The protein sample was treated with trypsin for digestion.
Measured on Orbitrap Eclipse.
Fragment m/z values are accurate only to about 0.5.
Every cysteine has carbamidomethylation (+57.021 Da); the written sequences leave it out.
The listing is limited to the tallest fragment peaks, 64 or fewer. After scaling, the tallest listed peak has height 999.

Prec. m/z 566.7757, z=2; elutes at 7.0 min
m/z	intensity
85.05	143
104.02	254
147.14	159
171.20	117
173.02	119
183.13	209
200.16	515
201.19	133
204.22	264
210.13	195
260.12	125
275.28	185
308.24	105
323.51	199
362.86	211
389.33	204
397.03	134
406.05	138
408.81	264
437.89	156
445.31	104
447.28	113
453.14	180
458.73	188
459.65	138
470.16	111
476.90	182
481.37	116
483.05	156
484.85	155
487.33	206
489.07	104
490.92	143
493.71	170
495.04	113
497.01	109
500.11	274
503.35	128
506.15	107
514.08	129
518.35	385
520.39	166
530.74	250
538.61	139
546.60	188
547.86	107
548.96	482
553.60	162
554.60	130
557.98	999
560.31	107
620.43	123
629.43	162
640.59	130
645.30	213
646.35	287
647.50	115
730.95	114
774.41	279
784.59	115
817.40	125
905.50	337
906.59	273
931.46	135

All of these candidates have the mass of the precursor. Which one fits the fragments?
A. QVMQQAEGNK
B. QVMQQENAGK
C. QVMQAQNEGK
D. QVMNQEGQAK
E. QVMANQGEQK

Answer B: QVMQQENAGK. The b and y ions that match come to 10 for A, 12 for B, 10 for C, 4 for D and 5 for E.

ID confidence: 99%
Ion assignments: 147.14 is y1, 204.22 is y2, 275.28 is y3, 389.33 is y4, 518.35 is y5, 646.35 is y6, 774.41 is y7, 905.50 is y8, 487.33 is b4, 210.13 is b2-18, 200.16 is a2, 557.98 is p-18(2+), 104.02 is Imm-M, 647.50 is y6 iso1